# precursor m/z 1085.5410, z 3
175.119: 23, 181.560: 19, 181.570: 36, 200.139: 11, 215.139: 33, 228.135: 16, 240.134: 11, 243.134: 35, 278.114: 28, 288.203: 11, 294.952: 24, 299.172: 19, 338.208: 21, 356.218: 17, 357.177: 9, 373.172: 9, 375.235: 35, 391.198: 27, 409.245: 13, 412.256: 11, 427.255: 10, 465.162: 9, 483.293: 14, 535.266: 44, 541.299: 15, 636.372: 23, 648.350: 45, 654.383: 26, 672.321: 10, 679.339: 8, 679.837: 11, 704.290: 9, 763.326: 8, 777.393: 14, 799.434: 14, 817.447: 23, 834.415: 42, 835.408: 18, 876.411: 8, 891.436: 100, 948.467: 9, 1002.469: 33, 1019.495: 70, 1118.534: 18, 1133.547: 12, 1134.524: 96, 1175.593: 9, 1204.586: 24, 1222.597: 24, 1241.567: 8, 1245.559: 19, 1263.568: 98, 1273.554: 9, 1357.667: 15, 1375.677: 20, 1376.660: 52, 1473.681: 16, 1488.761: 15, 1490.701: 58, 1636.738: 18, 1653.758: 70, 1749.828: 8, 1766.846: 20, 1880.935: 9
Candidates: {"EILAGK[Acetyl]YGEDSK[Acetyl]LIYNLEDQGGELC[Carbamidomethyl]SLR": 0.90}
Chemical formula: C141H224N36O50S; Calculated mass: 3253.5813 Da; Intensity explained: 82%; Source protein: Histidine--tRNA ligase, mitochondrial (HTS1, P07263); Residues: 100-127; Organism: Saccharomyces cerevisiae; Stretches of unproven order: E1-I2, G5-K6, G8-D10, S11-K12
Annotated peaks: y1+ = 175.119 | y2+ = 288.203 | y3+ = 375.235 | y4+ = 535.266 | y5+ = 648.350 | y6+ = 777.393 | y7+ = 834.415 | y8+ = 891.436 | y9+ = 1019.495 | y10+ = 1134.524 | y11+ = 1263.568 | y12+ = 1376.660 | y13+ = 1490.701 | y14+ = 1653.758 | y15+ = 1766.846 | b2+ = 243.134 | b3+ = 356.218 | b4+ = 427.255 | b6+ = 654.383 | b7+ = 817.447 | b10+ = 1118.534 | b12+ = 1375.677 | b13+ = 1488.761 | y9-NH3+ = 1002.469 | y11-H2O+ = 1245.559 | y14-NH3+ = 1636.738 | y15-NH3+ = 1749.828 | b3-H2O+ = 338.208 | b4-H2O+ = 409.245 | b6-H2O+ = 636.372 | b7-H2O+ = 799.434 | b12-H2O+ = 1357.667 | b12-H2O++ = 679.339 | a2+ = 215.139 | int. GK[Acetyl]-CO = 200.139 | int. GK[Acetyl] = 228.135 | int. YN = 278.114 | int. AGK[Acetyl] = 299.172 | int. NLE = 357.177 | int. DSK[Acetyl] = 373.172 | int. GK[Acetyl]Y = 391.198 | int. LAGK[Acetyl] = 412.256 | int. YGED = 465.162 | b12-H2O++ M+1 = 679.837

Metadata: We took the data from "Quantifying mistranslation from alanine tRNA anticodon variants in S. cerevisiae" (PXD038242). The sample is from Saccharomyces cerevisiae. Experimental condition: material: cells; medium: medium lacking leucine and uracil. The proteins were cleaved with trypsin. Spectra were acquired by HCD fragmentation; the instrument was Orbitrap Eclipse.